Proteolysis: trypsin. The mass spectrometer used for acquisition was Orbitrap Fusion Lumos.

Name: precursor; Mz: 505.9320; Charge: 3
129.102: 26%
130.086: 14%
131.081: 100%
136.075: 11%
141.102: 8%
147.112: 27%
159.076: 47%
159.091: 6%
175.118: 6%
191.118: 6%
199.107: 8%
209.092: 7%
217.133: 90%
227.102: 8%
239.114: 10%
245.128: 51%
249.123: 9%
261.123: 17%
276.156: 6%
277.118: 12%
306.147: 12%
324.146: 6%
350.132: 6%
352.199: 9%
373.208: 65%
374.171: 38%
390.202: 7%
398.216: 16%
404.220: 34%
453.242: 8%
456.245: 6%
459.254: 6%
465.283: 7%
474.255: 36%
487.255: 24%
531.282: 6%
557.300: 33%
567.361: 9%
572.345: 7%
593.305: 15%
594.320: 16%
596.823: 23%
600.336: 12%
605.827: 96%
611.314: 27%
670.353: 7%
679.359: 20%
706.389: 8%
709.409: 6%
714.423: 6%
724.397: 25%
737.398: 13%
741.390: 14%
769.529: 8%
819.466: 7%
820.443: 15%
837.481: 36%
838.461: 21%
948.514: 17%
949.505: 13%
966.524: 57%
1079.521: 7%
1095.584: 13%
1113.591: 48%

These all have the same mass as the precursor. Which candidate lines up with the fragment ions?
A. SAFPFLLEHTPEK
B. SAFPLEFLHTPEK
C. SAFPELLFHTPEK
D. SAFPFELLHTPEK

(D)
Per candidate, the matched b and y ions number 12 for A, 12 for B, 11 for C and 14 for D.

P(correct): 99%
Fragment matches: 131.081 = a2; 605.827 = y10^2; 217.133 = internal FP-28; 373.208 = y3; 966.524 = y8; 245.128 = internal FP; 1113.591 = y9; 159.076 = b2; 374.171 = internal PFE; 837.481 = y7; 474.255 = y4; 404.220 = y10^3; 557.300 = y9^2; 147.112 = y1; 611.314 = y5; 129.102 = y1-18; 724.397 = y6; 487.255 = internal PFEL; 596.823 = y10-18^2; 679.359 = y11^2; 948.514 = y8-18; 593.305 = y5-18; 130.086 = y1-17; 1095.584 = y9-18; 949.505 = y8-17; 737.398 = internal PFELLH; 277.118 = internal FE; 600.336 = internal PFELL; 306.147 = b3; 239.114 = internal HT; 249.123 = internal FE-28; 352.199 = internal LHT; 199.107 = internal TP; 227.102 = internal PE; 453.242 = y11^3; 706.389 = y6-18; 670.353 = y11-18^2; 465.283 = internal LLHT; 819.466 = y7-18; 390.202 = internal FEL; 209.092 = internal PE-18; 456.245 = y4-18; 276.156 = y2